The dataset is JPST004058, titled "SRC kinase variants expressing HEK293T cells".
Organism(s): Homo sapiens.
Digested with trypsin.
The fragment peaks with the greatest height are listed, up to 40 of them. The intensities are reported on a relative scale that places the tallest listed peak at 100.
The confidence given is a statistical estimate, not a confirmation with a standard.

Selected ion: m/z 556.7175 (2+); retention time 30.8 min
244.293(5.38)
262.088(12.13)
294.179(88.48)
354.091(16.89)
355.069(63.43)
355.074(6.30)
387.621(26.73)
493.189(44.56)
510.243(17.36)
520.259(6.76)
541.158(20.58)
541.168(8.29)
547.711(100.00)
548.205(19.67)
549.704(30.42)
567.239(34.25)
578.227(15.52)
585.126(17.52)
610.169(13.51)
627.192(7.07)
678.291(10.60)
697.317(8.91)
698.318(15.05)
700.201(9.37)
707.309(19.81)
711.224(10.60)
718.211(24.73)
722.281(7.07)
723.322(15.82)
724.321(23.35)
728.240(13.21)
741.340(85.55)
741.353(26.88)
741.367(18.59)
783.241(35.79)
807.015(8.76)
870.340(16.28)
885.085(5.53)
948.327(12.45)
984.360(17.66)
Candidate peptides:
1. QY[Phospho]WC[Carbamidomethyl]TFK, probability 0.98
Modified residues: phosphorylation on Y2 and carbamidomethylation on C4
Monoisotopic mass: 1111.4198 Da
Bonds covered: 4 of 6
Protein: Fermitin family homolog 2 (FERMT2, Q96AC1)
Location: 394-400
Stretches of unproven order: W3-C4, F6-K7
Assigned peaks:
ion	m/z
int C[Carbamidomethyl]T	262.088
y(2)	294.179
b(2)-H2O	354.091
b(2)-NH3	355.069
b(3)-NH3	541.158
precursor-H2O^2+	547.711
precursor-NH3^2+	548.205
b(4)-H2O	700.201
b(4)	718.211
y(5)-H2O	723.322
y(5)-NH3	724.321
y(5)	741.340
b(6)-H2O	948.327
y(6)	984.360